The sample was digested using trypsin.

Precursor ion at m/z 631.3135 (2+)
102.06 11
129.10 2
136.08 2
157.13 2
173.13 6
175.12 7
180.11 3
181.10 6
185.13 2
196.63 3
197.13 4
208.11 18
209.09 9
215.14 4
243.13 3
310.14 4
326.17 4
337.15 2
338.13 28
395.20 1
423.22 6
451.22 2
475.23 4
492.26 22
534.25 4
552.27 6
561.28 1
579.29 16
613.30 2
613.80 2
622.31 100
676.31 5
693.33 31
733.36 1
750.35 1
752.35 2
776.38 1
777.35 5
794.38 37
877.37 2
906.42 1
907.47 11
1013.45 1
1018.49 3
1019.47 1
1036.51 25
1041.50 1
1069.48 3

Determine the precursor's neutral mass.
1260.612 Da, which is the difference m/z − 1.00728 multiplied by 2.

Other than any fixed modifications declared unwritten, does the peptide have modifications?
None to report.

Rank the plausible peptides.
QPELTNSPGYR [firm, 99%]

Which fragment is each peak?
102.06 → imm(E)
136.08 → imm(Y)
175.12 → y1
197.13 → int(LT-H2O)
208.11 → b2-H2O
209.09 → b2-NH3
215.14 → int(LT)
243.13 → int(EL)
337.15 → b3-H2O
338.13 → b3-NH3
395.20 → y3
451.22 → b4-NH3
475.23 → y4-NH3
492.26 → y4
552.27 → b5-NH3
561.28 → y5-H2O
579.29 → y5
622.31 → prec-H2O++
676.31 → y6-NH3
693.33 → y6
777.35 → y7-NH3
794.38 → y7
907.47 → y8
1018.49 → y9-H2O
1036.51 → y9

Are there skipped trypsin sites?
No, none.

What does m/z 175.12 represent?
For m/z 175.12, the assignment is y1: the last residue (R), charge 1+.

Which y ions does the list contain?
y1, y3, y4, y5, y6, y7, y8 and y9.

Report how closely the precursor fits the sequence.
The theoretical value, m/z 631.3122, yields a relative error of +2.0 ppm.